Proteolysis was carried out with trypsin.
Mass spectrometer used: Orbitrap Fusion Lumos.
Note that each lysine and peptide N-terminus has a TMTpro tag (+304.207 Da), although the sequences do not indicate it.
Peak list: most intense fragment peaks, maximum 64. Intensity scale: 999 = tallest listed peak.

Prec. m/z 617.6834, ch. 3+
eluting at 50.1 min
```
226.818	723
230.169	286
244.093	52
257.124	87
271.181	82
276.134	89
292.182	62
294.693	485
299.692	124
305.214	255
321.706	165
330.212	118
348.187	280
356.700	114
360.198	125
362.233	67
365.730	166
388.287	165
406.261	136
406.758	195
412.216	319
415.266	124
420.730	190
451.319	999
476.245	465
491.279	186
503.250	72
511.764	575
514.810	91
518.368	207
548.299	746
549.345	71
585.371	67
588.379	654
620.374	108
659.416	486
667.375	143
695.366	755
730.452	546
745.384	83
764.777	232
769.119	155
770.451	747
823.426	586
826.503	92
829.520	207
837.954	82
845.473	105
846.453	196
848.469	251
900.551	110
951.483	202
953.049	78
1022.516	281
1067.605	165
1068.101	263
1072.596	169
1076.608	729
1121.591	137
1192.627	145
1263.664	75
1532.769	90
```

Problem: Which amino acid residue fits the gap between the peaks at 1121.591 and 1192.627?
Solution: The gap equals 71.036 and corresponds to alanine (A), which has a residue mass of 71.037.

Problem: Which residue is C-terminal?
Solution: K (lysine).

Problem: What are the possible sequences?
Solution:
* GEGFQQAVAAHK (confidence 99%)

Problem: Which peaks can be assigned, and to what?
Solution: int QQ 257.12, int FQ 276.13, y2²⁺ 294.69, intact tag 305.21, y3²⁺ 330.21, b1 362.23, y4²⁺ 365.73, y5²⁺ 415.27, y1 451.32, b2 491.28, y7²⁺ 514.81, b3 548.30, y2 588.38, y3 659.42, a4 667.38, b4 695.37, y4 730.45, b5 823.43, y5 829.52, y6 900.55, b6 951.48, b7 1022.52, b8 1121.59, b9 1192.63, b10 1263.66